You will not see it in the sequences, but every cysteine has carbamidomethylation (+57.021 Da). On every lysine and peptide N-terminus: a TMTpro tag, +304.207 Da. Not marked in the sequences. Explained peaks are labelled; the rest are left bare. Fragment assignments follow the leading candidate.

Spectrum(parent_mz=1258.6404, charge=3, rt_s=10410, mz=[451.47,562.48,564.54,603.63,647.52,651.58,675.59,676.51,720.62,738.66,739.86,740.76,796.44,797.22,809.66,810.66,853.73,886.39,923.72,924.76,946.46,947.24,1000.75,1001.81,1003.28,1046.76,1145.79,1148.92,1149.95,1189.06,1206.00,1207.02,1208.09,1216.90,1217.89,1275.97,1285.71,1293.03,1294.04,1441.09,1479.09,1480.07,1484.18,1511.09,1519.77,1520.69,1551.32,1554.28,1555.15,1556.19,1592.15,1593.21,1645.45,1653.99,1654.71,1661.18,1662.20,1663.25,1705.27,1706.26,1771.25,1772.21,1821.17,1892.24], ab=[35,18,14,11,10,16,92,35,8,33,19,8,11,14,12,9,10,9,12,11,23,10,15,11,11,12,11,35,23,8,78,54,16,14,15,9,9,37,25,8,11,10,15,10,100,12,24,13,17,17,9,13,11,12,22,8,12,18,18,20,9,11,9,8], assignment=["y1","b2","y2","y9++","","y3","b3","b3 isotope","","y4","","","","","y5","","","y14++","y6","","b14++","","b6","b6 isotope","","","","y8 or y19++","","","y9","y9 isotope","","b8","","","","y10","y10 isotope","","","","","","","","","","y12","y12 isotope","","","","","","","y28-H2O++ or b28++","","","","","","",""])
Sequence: EQLPPMSEDFLLDALSEDFSGPQNASSLK, 99%
PTMs: only the fixed ones
Bonds covered: 15 of 28
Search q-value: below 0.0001
Source protein: Calpastatin (CAST, P20810)
Protein positions: 501-529
Precursor neutral mass: 3772.899 Da
Residues whose order the peaks leave open: E1-Q2, P4-M6, S7-E8, D9-A14, S16-E17, D18-F19, G21-Q23

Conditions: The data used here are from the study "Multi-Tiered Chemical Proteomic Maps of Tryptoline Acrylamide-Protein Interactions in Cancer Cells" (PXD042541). The sample derives from Homo sapiens. Sample details: strain: Ramos; material: cells. The protease here was trypsin. Precursors were fragmented using CID. Fragment masses are of low resolution, good to about 0.5 m/z.